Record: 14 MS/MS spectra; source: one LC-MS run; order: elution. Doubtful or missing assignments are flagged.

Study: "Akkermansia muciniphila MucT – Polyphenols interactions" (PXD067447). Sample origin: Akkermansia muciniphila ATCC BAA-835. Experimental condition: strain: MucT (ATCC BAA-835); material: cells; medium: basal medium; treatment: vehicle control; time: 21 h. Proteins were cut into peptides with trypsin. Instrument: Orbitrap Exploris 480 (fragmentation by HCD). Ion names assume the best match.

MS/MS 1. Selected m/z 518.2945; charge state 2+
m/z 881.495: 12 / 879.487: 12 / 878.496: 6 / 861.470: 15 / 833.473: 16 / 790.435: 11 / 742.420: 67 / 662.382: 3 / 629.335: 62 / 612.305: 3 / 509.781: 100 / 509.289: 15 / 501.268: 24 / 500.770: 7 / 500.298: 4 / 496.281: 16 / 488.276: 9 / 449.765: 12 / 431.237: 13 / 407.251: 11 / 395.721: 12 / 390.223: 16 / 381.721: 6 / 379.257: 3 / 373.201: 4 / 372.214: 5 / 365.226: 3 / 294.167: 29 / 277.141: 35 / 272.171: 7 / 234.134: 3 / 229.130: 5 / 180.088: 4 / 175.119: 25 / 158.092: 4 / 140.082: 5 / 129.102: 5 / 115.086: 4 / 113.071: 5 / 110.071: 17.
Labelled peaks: y1 (175.12), y4 (431.24), y6 (629.34), y7 (742.42), y8++ (449.77), b2 (294.17), b3 (407.25), b6 (662.38), b7 (790.44), b7++ (395.72), b8 (861.47), y1-NH3 (158.09), y2-NH3 (229.13), y6-NH3 (612.31), y8-NH3 (881.50), b2-NH3 (277.14), b3-NH3 (390.22), a3 (379.26), a8 (833.47), parent-H2O++ (509.29), parent-NH3++ (509.78), imm(H) (110.07)
Suggested sequence: HRIPTGQAR
Confidence in the match: very high, 99%
Modified residues: none
Mass error: +1.0 ppm
Matched intensity: 79%
Protein match: Phosphoribosylamine--glycine ligase (purD, B2UN65)
Neutral mass: 1034.574 Da
Order not fixed by the main ion series: P4-T5

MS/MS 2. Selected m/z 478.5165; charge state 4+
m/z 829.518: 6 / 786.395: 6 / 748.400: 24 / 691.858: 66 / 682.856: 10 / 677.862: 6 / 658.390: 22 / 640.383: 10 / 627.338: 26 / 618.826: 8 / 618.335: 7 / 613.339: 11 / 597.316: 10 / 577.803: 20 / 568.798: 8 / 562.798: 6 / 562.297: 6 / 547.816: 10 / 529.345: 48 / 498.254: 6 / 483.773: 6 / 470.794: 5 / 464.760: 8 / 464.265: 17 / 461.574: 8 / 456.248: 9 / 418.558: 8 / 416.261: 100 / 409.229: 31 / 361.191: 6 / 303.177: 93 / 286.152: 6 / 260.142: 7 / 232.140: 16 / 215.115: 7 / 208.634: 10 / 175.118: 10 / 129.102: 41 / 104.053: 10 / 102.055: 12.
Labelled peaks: y1 (175.12), y2 (232.14), y3 (303.18), y4 (416.26), y4++ (208.63), y5 (529.35), y6 (658.39), b2 (260.14), b3 (361.19), b4 (498.25), b5 (597.32), b10++ (577.80), b11++ (627.34), b11+++ (418.56), b12++ (691.86), b12+++ (461.57), b13++ (748.40), y2-NH3 (215.12), y3-NH3 (286.15), y6-H2O (640.38), b10-H2O++ (568.80), b11-H2O++ (618.34), b11-NH3++ (618.83), b12-H2O++ (682.86), imm(E) (102.06), imm(M) (104.05)
Suggested sequence: MKTHVKKGDEVEIIAGR
Confidence in the match: very high, 98%
Modified residues: none
Mass error: -2.0 ppm
Matched intensity: 77%
Protein match: Large ribosomal subunit protein uL24 (rplX, B2UQM2)
Neutral mass: 1910.037 Da
Order not fixed by the main ion series: M1-K2, K6-E10

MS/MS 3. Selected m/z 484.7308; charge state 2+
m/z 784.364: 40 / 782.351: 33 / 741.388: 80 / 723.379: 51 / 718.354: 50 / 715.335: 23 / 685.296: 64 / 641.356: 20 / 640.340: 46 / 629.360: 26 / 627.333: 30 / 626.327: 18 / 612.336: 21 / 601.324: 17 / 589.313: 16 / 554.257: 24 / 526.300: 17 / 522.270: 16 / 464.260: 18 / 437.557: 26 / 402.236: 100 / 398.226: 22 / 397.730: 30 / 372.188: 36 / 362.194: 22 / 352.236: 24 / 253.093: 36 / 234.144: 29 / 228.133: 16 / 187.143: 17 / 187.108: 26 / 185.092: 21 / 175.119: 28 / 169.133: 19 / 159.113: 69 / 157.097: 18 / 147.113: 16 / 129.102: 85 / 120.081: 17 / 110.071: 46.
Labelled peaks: y1 (175.12), y4 (554.26), y5 (685.30), y6 (784.36), b2 (185.09), a2 (157.10)
Suggested sequence: SPVMYESR
Confidence in the match: high, 90%
Modified residues: none
Mass error: +3.8 ppm
Matched intensity: 15%
Protein match: Organic solvent tolerance protein OstA-like protein (Amuc_1439, B2UKY8)
Neutral mass: 967.447 Da
Order not fixed by the main ion series: S1-P2, Y5-S7

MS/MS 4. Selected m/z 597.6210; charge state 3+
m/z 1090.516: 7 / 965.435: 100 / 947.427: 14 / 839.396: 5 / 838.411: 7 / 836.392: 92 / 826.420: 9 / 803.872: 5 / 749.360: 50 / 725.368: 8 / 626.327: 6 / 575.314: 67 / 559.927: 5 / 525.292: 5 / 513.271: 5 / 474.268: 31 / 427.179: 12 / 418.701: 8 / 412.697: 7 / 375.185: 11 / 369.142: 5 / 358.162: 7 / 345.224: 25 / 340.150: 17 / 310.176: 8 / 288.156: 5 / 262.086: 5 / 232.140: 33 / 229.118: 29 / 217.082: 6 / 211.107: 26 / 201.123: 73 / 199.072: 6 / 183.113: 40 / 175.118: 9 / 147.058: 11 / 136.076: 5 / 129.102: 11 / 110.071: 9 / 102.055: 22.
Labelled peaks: y1 (175.12), y4 (525.29), y6 (725.37), y7 (826.42), y9 (1090.52), y13++ (803.87), y14++ (839.40), y14+++ (559.93), b8 (965.44), b8-H2O (947.43), imm(E) (102.06), imm(H) (110.07), imm(Y) (136.08)
Suggested sequence: LADTHYTYTEANHVR
Confidence in the match: very high, 99%
Modified residues: none
Mass error: +1.6 ppm
Matched intensity: 25%
Protein match: YD repeat protein (Amuc_0735, B2UQ36)
Neutral mass: 1789.841 Da
Order not fixed by the main ion series: D3-Y6, T7-Y8, E10-A11, N12-V14

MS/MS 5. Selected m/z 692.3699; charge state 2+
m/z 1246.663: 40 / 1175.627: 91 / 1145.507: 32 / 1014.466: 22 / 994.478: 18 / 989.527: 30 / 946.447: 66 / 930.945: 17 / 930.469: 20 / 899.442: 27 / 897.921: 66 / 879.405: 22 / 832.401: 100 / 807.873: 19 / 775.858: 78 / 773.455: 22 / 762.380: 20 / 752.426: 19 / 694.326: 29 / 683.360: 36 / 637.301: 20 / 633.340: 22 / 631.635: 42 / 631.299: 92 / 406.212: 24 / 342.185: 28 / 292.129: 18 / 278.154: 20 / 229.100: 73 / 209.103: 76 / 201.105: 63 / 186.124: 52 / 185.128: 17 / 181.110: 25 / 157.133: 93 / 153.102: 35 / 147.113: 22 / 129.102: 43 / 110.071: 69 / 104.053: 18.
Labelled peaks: y7 (773.46), y9 (989.53), y11 (1175.63), y12 (1246.66), b2 (209.10), a2 (181.11), parent-H2O++ (683.36), imm(H) (110.07)
Suggested sequence: HASVTDLLSVREG
Confidence in the match: high, 90%
Modified residues: none
Mass error: +7.1 ppm
Matched intensity: 24%
Protein match: FtsX-like permease family protein (Amuc_0334, B2UMW7)
Neutral mass: 1382.725 Da
Order not fixed by the main ion series: S3-V4, T5-D6, L7-G13
Apparently also in the isolation window: AIPMIYNKMDHEVQGAMK (3+), giving y1 (147.11), b2 (185.13), y2 (278.15), y4 (406.21), y6 (633.34), y7 (762.38), y8 (899.44), y9 (1014.47), y10 (1145.51)

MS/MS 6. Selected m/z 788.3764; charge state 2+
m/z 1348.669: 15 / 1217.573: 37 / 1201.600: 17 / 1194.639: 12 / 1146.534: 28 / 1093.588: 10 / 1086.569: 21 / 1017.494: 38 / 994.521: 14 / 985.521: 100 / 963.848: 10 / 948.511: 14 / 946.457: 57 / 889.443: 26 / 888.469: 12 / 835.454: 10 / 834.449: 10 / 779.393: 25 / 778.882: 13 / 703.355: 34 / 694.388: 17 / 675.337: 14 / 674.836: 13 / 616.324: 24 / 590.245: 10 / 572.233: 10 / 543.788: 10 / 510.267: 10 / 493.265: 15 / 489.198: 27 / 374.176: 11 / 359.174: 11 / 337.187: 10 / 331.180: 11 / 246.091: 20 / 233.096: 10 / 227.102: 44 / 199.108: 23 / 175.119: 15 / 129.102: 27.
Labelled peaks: y1 (175.12), y5 (616.32), y6 (703.36), y7 (889.44), y8 (946.46), y9 (1017.49), y10 (1146.53), y11 (1217.57), b3 (246.09), b4 (359.17), a4 (331.18)
Suggested sequence: ACAIAEAGWSPMNVR
Confidence in the match: very high, 99%
Modified residues: none
Mass error: +3.1 ppm
Matched intensity: 36%
Protein match: beta-N-acetylhexosaminidase (Amuc_2019, B2UP58)
Neutral mass: 1574.738 Da
Order not fixed by the main ion series: A1-A3, P11-V14

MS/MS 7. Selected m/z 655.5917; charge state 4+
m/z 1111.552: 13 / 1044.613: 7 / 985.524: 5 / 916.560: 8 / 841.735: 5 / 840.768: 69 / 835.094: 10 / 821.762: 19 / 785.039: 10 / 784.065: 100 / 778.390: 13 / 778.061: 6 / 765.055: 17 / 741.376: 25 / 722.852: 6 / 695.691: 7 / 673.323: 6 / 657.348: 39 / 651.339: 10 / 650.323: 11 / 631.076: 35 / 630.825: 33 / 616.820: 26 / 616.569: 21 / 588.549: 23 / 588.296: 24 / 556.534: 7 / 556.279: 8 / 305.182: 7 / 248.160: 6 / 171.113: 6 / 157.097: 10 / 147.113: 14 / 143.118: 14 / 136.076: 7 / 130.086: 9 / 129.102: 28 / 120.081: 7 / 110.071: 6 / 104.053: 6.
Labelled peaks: y1 (147.11), y2 (248.16), y3 (305.18), y8 (916.56), y9 (1044.61), y17++ (985.52), y17+++ (657.35), y18+++ (695.69), y19++ (1111.55), y19+++ (741.38), y20+++ (765.06), y21+++ (784.07), y21++++ (588.30), y22+++ (821.76), y22++++ (616.57), y23+++ (840.77), y23++++ (630.83), b2 (157.10), b7 (650.32), b14++ (722.85), y1-NH3 (130.09), a2 (129.10), parent-NH3++++ (651.34), int(GI-CO) (143.12), int(GI) (171.11), imm(M) (104.05), imm(H) (110.07), imm(F) (120.08), imm(Y) (136.08), y21++++ iso1 (588.55), y22++++ iso1 (616.82), y23++++ iso1 (631.08)
Suggested sequence: VGIGAHDERGAFYAMQTLRQLGTK
Confidence in the match: very high, 99%
Modified residues: none
Mass error: -0.4 ppm
Matched intensity: 90%
Protein match: Hyalurononglucosaminidase (Amuc_0052, B2ULA9)
Neutral mass: 2618.338 Da
Order not fixed by the main ion series: E8-A14, T17-L21

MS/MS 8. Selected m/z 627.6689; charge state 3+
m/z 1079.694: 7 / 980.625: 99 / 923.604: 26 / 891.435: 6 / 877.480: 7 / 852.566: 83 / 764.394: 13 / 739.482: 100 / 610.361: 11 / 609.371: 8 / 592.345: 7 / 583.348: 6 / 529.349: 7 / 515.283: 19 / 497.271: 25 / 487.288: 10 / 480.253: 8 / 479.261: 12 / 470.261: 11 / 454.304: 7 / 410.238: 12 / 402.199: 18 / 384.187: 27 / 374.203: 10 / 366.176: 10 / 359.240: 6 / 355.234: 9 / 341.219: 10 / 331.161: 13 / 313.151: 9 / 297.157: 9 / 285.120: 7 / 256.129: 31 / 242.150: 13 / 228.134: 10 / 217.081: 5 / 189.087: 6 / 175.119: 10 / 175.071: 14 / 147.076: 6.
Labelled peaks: y7 (764.39), y8 (877.48), b2 (217.08), b7 (891.44), a2 (189.09)
Suggested sequence: SEYIRNQILGIADNFK
Confidence in the match: high, 90%
Modified residues: none
Mass error: +3.0 ppm
Matched intensity: 5%
Protein match: Phosphoheptose isomerase (gmhA, B2UNE0)
Neutral mass: 1879.985 Da
Order not fixed by the main ion series: S1-E2, Y3-Q7, G10-K16
Apparently also in the isolation window: SSVGALLPGIAIR (2+), giving b2 (175.07), y1 (175.12), b4 (331.16), y3 (359.24), b5 (402.20), b6 (515.28), y5 (529.35), y7 (739.48), y8 (852.57), y9 (923.60), y10 (980.63), y11 (1079.69)

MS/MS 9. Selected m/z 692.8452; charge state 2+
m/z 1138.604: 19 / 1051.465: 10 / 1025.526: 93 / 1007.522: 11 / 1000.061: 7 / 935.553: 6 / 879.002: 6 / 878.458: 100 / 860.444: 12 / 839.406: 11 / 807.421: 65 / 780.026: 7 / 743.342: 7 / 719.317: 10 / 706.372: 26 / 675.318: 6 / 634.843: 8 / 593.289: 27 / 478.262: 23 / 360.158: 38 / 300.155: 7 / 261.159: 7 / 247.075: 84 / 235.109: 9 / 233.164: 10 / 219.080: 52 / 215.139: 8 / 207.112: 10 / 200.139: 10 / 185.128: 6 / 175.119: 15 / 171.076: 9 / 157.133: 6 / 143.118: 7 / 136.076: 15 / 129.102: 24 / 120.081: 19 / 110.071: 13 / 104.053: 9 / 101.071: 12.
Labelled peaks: y1 (175.12), y4 (478.26), y5 (593.29), y6 (706.37), y7 (807.42), y8 (878.46), y9 (1025.53), y10 (1138.60), b2 (247.08), b3 (360.16), y8-H2O (860.44), y9-H2O (1007.52), a2 (219.08), int(TL) (215.14), int(LF-CO) (233.16), int(LF) (261.16), imm(M) (104.05), imm(F) (120.08)
Suggested sequence: DMLFATLDTTTR
Confidence in the match: very high, 99%
Modified residues: none
Mass error: +3.9 ppm
Matched intensity: 75%
Protein match: GTPase HflX (hflX, B2UPE7)
Neutral mass: 1383.676 Da
Order not fixed by the main ion series: D1-M2

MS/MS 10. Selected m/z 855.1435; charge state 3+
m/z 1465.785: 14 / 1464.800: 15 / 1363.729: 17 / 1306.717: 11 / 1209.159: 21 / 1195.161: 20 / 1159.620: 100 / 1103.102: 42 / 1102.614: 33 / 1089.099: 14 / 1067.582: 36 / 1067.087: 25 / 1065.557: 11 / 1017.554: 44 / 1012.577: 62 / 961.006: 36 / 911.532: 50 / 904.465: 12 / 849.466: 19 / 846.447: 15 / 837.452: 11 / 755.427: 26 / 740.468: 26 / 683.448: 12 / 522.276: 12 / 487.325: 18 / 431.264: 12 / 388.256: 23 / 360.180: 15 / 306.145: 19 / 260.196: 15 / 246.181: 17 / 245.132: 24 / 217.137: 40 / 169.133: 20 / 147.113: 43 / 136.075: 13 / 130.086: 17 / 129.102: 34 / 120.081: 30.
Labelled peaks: y1 (147.11), y2 (246.18), y4 (431.26), y22+++ (755.43), b18++ (904.47), b19++ (961.01), b20++ (1017.55), b21++ (1067.09), b22++ (1102.61), b23++ (1159.62), b24++ (1209.16), y1-H2O (129.10), y1-NH3 (130.09), parent-NH3+++ (849.47), b21++ iso1 (1067.58)
Suggested sequence: AVEAPLRQLACNAGREGALIVANVK
Confidence in the match: high, 90%
Modified residues: none
Mass error: +0.9 ppm
Matched intensity: 47%
Protein match: Chaperonin GroEL (groEL, B2UKV8)
Neutral mass: 2562.409 Da
Order not fixed by the main ion series: A1-E3, A4-A18

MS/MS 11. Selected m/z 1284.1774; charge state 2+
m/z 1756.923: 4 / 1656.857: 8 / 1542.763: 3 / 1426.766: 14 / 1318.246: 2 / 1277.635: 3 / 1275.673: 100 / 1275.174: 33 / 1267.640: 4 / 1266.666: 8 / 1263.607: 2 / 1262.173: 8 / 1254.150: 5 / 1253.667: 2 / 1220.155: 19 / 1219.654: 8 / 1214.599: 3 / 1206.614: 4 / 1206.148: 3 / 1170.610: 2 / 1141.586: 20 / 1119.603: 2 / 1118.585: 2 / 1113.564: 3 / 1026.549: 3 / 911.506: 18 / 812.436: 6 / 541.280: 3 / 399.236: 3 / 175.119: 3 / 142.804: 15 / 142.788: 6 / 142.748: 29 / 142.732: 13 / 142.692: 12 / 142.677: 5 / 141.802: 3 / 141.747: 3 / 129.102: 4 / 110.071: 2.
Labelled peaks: y1 (175.12), y5 (541.28), y9 (911.51), y11 (1113.56), y14 (1426.77), y23++ (1219.65), b3 (399.24), b9 (1026.55), b10 (1141.59), b15 (1656.86), parent-H2O++ (1275.17), parent-NH3++ (1275.67), imm(H) (110.07), y23++ iso1 (1220.16)
Suggested sequence: ELRNAVETLDVITSDVTGIHATGR
Confidence in the match: high, 90%
Modified residues: none
Mass error: +2.0 ppm
Matched intensity: 61%
Protein match: Uncharacterized protein (Amuc_0513, B2UNY1)
Neutral mass: 2566.340 Da
Order not fixed by the main ion series: L2-R3, N4-L9, V11-T13, S14-D15, V16-I19, H20-G23

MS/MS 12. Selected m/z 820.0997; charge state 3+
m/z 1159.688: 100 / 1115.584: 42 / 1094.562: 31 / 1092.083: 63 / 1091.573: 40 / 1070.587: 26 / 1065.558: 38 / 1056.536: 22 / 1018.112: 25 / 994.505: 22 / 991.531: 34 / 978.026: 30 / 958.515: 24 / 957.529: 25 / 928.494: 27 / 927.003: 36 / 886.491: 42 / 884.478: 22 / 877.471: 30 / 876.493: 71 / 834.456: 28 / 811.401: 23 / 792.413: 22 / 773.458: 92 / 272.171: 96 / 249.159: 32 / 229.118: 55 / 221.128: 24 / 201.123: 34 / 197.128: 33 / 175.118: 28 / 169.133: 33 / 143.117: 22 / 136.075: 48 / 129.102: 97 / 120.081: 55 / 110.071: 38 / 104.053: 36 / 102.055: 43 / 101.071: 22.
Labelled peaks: y1 (175.12), y8 (886.49), y9 (957.53), y17++ (876.49), y18++ (927.00), y19++ (991.53), y21++ (1115.58), b2 (229.12), y20-NH3++ (1056.54), a2 (201.12), imm(Q) (101.07), imm(E) (102.06), imm(F) (120.08)
Suggested sequence: VETFETPQDAAKALAGEVAELIR
Confidence in the match: high, 90%
Modified residues: none
Mass error: +0.9 ppm
Matched intensity: 32%
Protein match: Glucosamine-6-phosphate deaminase (nagB, B2UN29)
Neutral mass: 2457.277 Da
Order not fixed by the main ion series: V1-E2, T3-F4, P7-L14, G16-I22

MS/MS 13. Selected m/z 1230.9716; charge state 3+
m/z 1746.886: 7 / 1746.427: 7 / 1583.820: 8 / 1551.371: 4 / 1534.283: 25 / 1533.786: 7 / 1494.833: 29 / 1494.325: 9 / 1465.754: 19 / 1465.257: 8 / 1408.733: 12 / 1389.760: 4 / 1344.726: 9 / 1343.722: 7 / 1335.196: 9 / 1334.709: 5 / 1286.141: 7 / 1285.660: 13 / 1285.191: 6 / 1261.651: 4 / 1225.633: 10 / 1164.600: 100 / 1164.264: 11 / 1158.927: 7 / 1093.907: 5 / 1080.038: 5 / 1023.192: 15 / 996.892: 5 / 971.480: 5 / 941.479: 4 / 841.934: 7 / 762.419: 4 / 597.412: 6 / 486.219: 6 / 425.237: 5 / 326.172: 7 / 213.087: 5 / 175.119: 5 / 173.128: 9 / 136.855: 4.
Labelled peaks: y1 (175.12), y15++ (841.93), y17++ (941.48), y21++ (1164.60), y23++ (1285.19), y24++ (1334.71), y26++ (1465.26), y27++ (1533.79), y31+++ (1164.26), b7 (762.42), a2 (173.13), int(IPD) (326.17), y26++ iso1 (1465.75)
Suggested sequence: SIPDLVHNFVLQAVFEAQPAPAEEMERLLEAAR
Confidence in the match: low, 60%
Neutral mass: 3689.893 Da

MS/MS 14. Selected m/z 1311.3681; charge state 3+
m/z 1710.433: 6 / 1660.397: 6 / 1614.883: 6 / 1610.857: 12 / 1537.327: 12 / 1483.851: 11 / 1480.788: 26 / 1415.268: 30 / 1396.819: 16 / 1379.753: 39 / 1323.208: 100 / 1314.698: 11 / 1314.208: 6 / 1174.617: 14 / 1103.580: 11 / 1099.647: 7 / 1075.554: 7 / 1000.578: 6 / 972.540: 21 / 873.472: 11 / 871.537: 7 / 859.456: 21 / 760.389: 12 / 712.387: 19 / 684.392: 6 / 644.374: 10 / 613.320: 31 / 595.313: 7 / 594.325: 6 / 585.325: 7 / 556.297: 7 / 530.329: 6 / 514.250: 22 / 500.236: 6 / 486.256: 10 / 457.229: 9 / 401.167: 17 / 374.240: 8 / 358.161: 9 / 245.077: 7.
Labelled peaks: y3 (374.24), y5 (530.33), y6 (644.37), y8 (871.54), y9 (1000.58), y10 (1099.65), y13 (1396.82), y14 (1483.85), y15 (1614.88), y25++ (1323.21), y26++ (1379.75), y27++ (1415.27), y28++ (1480.79), y29++ (1537.33), y30++ (1610.86), y31++ (1660.40), b4 (401.17), b5 (514.25), b6 (613.32), b7 (712.39), b8 (859.46), b9 (972.54), b10 (1103.58), b11 (1174.62), y25-H2O++ (1314.21), y25-NH3++ (1314.70), b6-H2O (595.31), a5 (486.26), a6 (585.33), a7 (684.39), int(DE) (245.08), int(DEI) (358.16), int(VDEI) (457.23)
Suggested sequence: GVDEIVVFLMALPTQATLGYAQMSPSIVEKVNGVQVK
Confidence in the match: very high, 99%
Modified residues: none
Mass error: -0.4 ppm
Matched intensity: 91%
Protein match: Trypsin-like protein serine protease typically periplasmic contain C-terminal PDZ domain-like protein (Amuc_0670, B2UPX2)
Neutral mass: 3931.082 Da
Order not fixed by the main ion series: G1-E4, P13-Q22, P25-I27, K30-V31, G33-V34, Q35-K37